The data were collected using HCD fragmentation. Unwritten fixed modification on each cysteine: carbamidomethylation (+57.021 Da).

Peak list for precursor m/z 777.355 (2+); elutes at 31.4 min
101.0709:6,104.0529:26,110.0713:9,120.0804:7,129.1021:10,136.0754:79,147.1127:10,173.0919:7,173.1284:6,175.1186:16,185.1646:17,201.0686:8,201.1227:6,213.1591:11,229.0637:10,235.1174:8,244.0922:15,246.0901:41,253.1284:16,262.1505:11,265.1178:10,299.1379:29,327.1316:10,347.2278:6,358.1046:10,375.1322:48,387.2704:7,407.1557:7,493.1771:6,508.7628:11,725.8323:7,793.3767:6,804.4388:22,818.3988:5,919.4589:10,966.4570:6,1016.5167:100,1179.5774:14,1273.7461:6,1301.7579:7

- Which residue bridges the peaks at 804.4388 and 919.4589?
  The match is aspartate (D): gap 115.0201, residue mass 115.0269.

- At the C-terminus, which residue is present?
  Residue: arginine (R).

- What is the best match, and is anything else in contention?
  1. MNEYPDSCAVLVR (high, 99%)

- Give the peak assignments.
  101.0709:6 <none>,104.0529:26 <Imm-M>,110.0713:9 <none>,120.0804:7 <none>,129.1021:10 <none>,136.0754:79 <Imm-Y>,147.1127:10 <none>,173.0919:7 <none>,173.1284:6 <none>,175.1186:16 <y1>,185.1646:17 <internal VL-CO>,201.0686:8 <none>,201.1227:6 <none>,213.1591:11 <internal VL>,229.0637:10 <b2-NH3>,235.1174:8 <none>,244.0922:15 <internal NE>,246.0901:41 <b2>,253.1284:16 <none>,262.1505:11 <none>,265.1178:10 <none>,299.1379:29 <none>,327.1316:10 <none>,347.2278:6 <none>,358.1046:10 <b3-NH3>,375.1322:48 <b3>,387.2704:7 <y3>,407.1557:7 <internal NEY>,493.1771:6 <none>,508.7628:11 <y9 2+>,725.8323:7 <none>,793.3767:6 <none>,804.4388:22 <y7>,818.3988:5 <none>,919.4589:10 <y8>,966.4570:6 <none>,1016.5167:100 <y9>,1179.5774:14 <y10>,1273.7461:6 <none>,1301.7579:7 <none>

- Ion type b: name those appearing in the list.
  b2 and b3.

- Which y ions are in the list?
  y1, y3, y7, y8, y9 and y10.

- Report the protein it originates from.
  Methylthioribulose-1-phosphate dehydratase (APIP, Q96GX9), residues 181 to 193.